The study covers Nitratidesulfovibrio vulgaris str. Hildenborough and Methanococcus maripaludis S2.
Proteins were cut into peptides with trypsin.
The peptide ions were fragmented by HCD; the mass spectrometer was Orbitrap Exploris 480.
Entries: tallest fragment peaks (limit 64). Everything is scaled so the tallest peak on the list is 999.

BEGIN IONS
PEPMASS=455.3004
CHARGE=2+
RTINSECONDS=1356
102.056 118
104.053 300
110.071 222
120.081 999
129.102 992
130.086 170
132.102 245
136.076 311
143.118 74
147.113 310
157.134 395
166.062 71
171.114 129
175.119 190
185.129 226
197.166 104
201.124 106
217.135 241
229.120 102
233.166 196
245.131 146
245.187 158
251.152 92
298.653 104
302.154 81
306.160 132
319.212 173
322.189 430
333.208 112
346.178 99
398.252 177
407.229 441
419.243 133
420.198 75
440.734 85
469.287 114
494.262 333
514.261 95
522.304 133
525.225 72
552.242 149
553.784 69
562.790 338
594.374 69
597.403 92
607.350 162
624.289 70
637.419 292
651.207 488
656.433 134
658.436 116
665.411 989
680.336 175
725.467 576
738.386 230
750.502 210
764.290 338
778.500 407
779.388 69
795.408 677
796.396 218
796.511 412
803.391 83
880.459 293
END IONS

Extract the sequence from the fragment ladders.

Precursor m/z 455.3004 at 2+ works out to 908.586 Da neutral mass.

y series read C-terminus first; origin at water plus a proton (19.018):
y1 132.102: +113.084 = L/I
y2 245.187: +113.085 = L/I
y 597.403: +352.216 = an open gap
y 725.467: +128.064 = Q
y 796.511: +71.044 = A
Intact peptide (MH+) less the final y ion: 113.08 = L/I

b series from the N-terminal end, starting value H+ (1.007):
b2 185.129: +184.122 = a gap that could be A + L/I
b4 469.287: +284.158 = a gap that could be Q + R
b6 665.411: +196.124 = a gap that could be P + V
b7 778.500: +113.089 = L/I
Delta (MH+ - H2O - last b): 113.08 = L/I

From b 469.287, y 597.403 and the neutral mass: 156.09 = R

Combined: LAQR<196.124>LL. These steps give only the mass of each gap. L stands for leucine or isoleucine, which have the same mass.

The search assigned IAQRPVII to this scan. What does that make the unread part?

PV accounts for the 196.124 gap (calc. 196.121).
Its calculated mass is 908.581 Da, and the precursor gives 908.586.

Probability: 0.99
Labelled peaks: y(1) = 132.102, a(2) = 157.134, b(2) = 185.129, y(2) = 245.187, b(6)++ = 333.208, b(4) = 469.287, y(5) = 597.403, a(6) = 637.419, b(6) = 665.411, y(6) = 725.467, a(7) = 750.502, b(7) = 778.500, y(7) = 796.511